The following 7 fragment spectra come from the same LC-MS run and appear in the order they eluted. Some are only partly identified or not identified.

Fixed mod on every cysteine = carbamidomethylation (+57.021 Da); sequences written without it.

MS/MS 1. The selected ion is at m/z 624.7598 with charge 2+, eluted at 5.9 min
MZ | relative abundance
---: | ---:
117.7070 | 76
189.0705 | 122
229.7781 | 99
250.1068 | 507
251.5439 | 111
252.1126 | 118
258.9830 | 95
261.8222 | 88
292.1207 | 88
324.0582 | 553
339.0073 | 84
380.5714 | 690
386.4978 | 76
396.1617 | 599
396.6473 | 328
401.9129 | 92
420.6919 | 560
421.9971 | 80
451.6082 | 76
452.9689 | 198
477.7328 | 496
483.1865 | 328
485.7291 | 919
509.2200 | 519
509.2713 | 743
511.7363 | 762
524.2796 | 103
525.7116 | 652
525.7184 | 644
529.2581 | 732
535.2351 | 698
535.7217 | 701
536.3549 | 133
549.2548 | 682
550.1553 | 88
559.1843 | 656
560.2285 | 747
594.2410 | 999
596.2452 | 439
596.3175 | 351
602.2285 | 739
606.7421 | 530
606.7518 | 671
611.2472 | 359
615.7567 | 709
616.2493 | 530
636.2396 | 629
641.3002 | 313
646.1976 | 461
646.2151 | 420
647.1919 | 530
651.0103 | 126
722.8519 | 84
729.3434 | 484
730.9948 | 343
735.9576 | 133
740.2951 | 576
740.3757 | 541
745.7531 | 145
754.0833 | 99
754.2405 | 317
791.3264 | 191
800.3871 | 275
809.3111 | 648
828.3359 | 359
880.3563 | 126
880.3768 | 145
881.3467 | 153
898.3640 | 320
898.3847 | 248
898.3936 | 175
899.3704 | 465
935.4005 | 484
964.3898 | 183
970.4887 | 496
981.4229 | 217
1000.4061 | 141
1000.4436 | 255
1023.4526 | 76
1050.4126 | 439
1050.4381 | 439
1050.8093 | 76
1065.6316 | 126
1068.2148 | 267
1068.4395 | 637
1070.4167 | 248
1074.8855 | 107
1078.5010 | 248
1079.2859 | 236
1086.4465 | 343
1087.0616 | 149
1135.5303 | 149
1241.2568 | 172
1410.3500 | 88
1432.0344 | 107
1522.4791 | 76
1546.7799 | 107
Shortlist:
  KS(ph)SVNGSSATSSG (low, 45%)
  KSS(ph)VNGSSATSSG (low, 45%)
  KSSVNGS(ph)SATSSG (very low, 5%)
Positional isomers that this scan does not fully resolve.
Species: Homo sapiens
Ions assigned under the best match:
250.11 → y3
509.22 → y6
596.25 → b5
740.30 → b7
898.36 → b9
1086.45 → b11
935.40 → y11-H2O
636.24 → b6-NH3
729.34 → b8-H3PO4
809.31 → b8-H2O
800.39 → b9-H3PO4
880.36 → b9-H2O
881.35 → b9-NH3
1068.44 → b11-H2O
615.76 → parent-H2O++
616.25 → parent-NH3++

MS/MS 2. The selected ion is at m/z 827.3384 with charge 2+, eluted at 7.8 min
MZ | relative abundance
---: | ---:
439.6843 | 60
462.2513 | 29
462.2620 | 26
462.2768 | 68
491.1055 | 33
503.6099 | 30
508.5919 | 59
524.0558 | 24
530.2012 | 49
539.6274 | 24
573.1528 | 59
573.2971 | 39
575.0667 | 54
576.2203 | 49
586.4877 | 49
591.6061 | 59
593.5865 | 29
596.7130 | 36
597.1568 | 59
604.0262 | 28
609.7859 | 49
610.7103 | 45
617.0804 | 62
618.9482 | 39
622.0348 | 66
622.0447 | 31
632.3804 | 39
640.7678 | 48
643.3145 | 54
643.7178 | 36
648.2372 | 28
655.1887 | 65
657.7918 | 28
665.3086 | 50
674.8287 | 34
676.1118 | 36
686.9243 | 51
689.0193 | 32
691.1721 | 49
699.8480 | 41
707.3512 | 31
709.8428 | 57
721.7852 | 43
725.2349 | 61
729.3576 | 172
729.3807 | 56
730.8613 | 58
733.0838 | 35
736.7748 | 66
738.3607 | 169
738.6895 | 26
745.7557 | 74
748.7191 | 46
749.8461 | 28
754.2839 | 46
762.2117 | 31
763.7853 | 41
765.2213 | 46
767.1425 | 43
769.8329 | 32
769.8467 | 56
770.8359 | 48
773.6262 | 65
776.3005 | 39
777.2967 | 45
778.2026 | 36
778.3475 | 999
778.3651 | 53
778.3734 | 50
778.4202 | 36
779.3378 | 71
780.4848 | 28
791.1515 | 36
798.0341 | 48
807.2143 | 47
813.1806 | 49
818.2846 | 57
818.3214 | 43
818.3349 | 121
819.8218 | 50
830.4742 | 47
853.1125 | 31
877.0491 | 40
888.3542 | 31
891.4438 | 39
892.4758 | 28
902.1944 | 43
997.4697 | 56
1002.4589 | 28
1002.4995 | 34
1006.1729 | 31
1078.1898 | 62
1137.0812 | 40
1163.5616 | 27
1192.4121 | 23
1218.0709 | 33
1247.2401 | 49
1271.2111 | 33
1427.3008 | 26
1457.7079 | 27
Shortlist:
  S(ph)RS(ph)GSQGRTDSVEK (fairly high, 85%)
Modified residues: phosphorylation on S1 and phosphorylation on S3 | Molecular formula: C57H102N22O31P2 | Matched intensity: 29% | Species: Homo sapiens
Ions assigned:
462.25 → y4
891.44 → y8
1163.56 → y11
491.11 → b3
1192.41 → b10
596.71 → b10++
754.28 → b13++
1002.50 → y9-NH3
439.68 → b8-H3PO4++
530.20 → b9-H2O++
640.77 → b12-H3PO4++
745.76 → b13-NH3++
778.35 → parent-H3PO4++
818.33 → parent-H2O++

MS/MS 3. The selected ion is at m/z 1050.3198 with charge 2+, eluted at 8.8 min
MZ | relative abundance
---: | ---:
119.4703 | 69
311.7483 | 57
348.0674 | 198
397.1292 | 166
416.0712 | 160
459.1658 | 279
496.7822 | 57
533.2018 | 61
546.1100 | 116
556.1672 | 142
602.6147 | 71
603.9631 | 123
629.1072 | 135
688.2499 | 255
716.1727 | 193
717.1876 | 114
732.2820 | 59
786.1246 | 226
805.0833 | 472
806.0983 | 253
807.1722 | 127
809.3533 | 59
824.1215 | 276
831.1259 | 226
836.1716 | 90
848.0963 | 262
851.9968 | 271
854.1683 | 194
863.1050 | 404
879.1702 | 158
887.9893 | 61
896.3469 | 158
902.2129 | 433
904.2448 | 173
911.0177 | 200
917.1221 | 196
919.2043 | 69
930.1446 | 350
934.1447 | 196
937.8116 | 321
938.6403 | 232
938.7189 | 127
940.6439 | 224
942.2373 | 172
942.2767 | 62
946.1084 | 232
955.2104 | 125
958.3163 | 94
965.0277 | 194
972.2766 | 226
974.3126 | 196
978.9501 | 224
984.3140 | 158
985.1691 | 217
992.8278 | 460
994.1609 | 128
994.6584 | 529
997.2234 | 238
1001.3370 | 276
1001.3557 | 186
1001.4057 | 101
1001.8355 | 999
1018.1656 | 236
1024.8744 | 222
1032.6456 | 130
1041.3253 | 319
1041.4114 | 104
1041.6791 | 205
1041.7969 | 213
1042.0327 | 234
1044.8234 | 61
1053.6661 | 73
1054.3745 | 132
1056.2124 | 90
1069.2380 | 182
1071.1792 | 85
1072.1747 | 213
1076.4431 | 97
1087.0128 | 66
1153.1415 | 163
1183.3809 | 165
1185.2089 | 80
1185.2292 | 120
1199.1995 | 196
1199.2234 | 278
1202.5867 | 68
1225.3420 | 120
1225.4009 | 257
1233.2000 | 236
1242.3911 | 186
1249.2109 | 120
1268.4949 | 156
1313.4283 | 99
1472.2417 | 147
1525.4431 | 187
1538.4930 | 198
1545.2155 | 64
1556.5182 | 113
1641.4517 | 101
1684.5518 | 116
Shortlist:
  EAEEGEDDRDS(ph)ANGEDDS(ph) (fairly high, 90%)
Modified residues: phosphorylation on S11 and phosphorylation on S18 | Molecular formula: C71H108N22O48P2 | Matched intensity: 13% | Species: Homo sapiens
Ions assigned:
416.07 → y3
716.17 → y6
1069.24 → y9
1225.34 → y10
1641.45 → y14
459.17 → b4
1313.43 → b11
1684.55 → b15
1242.39 → y11-H3PO4
1538.49 → b14-NH3
1001.34 → parent-H3PO4++
1041.33 → parent-H2O++
1041.80 → parent-NH3++

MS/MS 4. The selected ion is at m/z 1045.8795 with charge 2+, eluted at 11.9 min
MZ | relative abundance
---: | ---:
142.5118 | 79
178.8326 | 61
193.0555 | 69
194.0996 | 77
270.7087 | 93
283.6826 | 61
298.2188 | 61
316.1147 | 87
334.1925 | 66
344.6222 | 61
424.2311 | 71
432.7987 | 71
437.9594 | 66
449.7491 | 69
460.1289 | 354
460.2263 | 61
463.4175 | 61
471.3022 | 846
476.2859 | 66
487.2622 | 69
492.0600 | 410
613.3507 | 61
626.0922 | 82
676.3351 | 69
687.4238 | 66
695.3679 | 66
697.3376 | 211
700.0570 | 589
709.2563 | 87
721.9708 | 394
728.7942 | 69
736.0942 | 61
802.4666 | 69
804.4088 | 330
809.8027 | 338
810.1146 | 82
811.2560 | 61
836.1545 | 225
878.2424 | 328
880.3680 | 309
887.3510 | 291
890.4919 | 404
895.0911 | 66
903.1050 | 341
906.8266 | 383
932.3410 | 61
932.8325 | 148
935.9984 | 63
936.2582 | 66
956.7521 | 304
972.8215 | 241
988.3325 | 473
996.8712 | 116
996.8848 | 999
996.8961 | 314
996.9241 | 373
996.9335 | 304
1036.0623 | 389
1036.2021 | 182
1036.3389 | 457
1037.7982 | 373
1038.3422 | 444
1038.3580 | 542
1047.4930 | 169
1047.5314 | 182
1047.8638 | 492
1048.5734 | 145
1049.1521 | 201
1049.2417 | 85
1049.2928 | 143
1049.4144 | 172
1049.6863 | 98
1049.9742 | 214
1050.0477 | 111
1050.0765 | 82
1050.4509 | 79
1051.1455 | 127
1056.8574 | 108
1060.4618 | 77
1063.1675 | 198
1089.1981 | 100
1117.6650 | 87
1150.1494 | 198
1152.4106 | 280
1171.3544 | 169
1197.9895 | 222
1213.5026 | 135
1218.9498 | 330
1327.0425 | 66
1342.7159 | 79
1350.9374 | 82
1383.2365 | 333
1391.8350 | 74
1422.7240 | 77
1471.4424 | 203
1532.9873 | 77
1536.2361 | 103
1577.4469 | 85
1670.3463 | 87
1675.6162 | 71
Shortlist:
  S(ph)YESSEDCSEAAGS(ph)PARK (low, 50%)
  SY(ph)ESSEDCSEAAGS(ph)PARK (very low, 10%)
Positional isomers that this scan does not fully resolve.
Ions assigned under the best match:
471.30 → y4
1213.50 → y11
878.24 → b7
972.82 → b17++
996.88 → parent-H3PO4++

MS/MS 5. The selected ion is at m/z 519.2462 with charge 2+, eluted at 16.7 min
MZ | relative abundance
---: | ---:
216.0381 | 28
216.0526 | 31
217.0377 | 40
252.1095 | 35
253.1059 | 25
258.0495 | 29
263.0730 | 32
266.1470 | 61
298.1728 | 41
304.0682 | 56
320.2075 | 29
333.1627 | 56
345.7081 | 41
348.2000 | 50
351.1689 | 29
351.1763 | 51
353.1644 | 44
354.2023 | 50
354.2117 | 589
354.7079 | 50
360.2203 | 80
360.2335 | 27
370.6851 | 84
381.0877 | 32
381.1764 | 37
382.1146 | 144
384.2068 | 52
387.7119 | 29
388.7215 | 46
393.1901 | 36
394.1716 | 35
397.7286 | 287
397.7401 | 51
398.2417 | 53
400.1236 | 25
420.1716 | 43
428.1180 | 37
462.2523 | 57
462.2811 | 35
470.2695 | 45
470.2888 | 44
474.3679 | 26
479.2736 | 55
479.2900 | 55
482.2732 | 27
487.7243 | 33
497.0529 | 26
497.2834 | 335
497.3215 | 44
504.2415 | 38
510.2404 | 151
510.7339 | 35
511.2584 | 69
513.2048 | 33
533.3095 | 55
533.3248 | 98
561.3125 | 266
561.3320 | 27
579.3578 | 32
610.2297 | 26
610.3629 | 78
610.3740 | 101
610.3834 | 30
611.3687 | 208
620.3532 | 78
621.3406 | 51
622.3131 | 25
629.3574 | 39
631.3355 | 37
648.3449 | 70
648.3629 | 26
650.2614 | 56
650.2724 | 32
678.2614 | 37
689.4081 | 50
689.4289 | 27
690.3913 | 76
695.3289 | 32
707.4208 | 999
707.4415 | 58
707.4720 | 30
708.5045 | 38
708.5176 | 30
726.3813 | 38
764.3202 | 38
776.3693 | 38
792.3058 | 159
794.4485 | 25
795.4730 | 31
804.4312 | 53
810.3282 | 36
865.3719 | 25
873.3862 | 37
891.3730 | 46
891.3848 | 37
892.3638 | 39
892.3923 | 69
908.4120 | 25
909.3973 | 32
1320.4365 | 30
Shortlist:
  Y(ph)SPLHNVK (high, 98%)
Modified residues: phosphorylation on Y1 | Molecular formula: C44H69N12O15P | Matched intensity: 50% | Species: Homo sapiens
Ions assigned:
360.22 → y3
497.28 → y4
610.36 → y5
707.42 → y6
354.21 → y6++
794.45 → y7
397.73 → y7++
428.12 → b3
678.26 → b5
792.31 → b6
891.37 → b7
479.27 → y4-H2O
690.39 → y6-NH3
388.72 → y7-H2O++
216.04 → a1
400.12 → a3
510.24 → parent-H2O++
510.73 → parent-NH3++
252.11 → HN internal
298.17 → SPL internal
348.20 → PLH internal
351.18 → HNV internal
561.31 → PLHNV internal

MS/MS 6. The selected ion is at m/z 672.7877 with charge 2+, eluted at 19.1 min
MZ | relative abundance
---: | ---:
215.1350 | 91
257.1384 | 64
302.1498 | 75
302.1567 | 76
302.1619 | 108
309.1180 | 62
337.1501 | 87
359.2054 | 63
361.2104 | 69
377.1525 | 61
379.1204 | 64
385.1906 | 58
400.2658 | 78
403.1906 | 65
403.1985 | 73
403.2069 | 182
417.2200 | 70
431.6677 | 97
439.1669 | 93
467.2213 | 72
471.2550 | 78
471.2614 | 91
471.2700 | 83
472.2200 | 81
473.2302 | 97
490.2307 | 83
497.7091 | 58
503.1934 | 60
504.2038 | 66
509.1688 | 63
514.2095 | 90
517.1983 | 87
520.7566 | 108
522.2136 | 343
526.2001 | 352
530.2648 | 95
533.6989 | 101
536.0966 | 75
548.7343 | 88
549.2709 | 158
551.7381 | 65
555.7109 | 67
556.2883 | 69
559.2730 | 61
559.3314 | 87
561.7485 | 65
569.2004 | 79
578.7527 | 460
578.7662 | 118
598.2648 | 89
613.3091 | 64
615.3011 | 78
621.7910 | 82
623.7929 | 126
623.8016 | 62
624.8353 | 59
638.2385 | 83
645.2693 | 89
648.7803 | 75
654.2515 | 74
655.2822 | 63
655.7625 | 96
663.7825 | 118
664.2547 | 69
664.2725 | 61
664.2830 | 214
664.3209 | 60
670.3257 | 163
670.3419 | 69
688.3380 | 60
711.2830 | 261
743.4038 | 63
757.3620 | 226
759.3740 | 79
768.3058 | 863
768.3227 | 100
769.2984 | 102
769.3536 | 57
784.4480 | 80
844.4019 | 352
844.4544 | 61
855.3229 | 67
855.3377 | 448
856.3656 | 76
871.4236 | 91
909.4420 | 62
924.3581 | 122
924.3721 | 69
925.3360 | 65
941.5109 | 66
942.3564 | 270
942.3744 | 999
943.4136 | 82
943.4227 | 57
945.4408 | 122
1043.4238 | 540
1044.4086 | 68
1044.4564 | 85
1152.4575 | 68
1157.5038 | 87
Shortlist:
  GMLTSSGGQS(ph)PSR (medium, 70%)
  GMLTSSGGQSPS(ph)R (very low, 30%)
Positional isomers that this scan does not fully resolve.
Species: Homo sapiens
Ions assigned under the best match:
359.21 → y3
526.20 → y4
654.25 → y5
711.28 → y6
768.31 → y7
855.34 → y8
942.37 → y9
1043.42 → y10
522.21 → y10++
578.75 → y11++
302.16 → b3
403.20 → b4
490.23 → b5
509.17 → y4-NH3
556.29 → y5-H3PO4
613.31 → y6-H3PO4
670.33 → y7-H3PO4
757.36 → y8-H3PO4
844.40 → y9-H3PO4
924.36 → y9-H2O
925.34 → y9-NH3
945.44 → y10-H3PO4
473.23 → y10-H3PO4++
385.19 → b4-H2O
472.22 → b5-H2O
1152.46 → b12-H2O
623.79 → parent-H3PO4++
663.78 → parent-H2O++
664.27 → parent-NH3++

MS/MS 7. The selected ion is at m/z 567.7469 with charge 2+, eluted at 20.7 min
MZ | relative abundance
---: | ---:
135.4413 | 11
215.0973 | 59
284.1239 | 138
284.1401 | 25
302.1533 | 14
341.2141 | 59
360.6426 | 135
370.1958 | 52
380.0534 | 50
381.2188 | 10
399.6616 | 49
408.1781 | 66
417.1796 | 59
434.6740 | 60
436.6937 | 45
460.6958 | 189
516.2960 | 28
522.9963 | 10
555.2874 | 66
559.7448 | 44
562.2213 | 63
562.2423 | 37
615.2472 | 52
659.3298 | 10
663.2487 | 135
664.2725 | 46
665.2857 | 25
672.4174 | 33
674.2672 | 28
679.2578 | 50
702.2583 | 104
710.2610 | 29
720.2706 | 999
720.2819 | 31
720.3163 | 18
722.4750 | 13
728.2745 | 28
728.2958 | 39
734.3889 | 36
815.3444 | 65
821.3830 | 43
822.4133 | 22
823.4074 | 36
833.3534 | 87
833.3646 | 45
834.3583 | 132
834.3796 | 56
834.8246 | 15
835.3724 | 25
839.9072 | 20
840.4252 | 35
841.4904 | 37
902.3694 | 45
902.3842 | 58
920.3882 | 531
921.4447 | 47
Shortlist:
  DVSLGTY(ph)GSR (fairly high, 90%)
Modified residues: phosphorylation on Y7 | Molecular formula: C44H72N13O20P | Matched intensity: 60% | Species: Homo sapiens
Ions assigned:
663.25 → y5
720.27 → y6
360.64 → y6++
833.35 → y7
417.18 → y7++
920.39 → y8
460.70 → y8++
702.26 → y6-H2O
815.34 → y7-H2O
408.18 → y7-H2O++
902.37 → y8-H2O
284.12 → b3-H2O

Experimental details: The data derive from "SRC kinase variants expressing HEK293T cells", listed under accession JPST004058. Sample origin: Homo sapiens. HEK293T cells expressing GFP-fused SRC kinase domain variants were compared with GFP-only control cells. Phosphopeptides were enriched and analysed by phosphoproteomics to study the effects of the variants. The sample: strain: HEK293T; material: cell lysate; extract: TiO2 phosphopeptide enrichment. Protease for the digest: trypsin.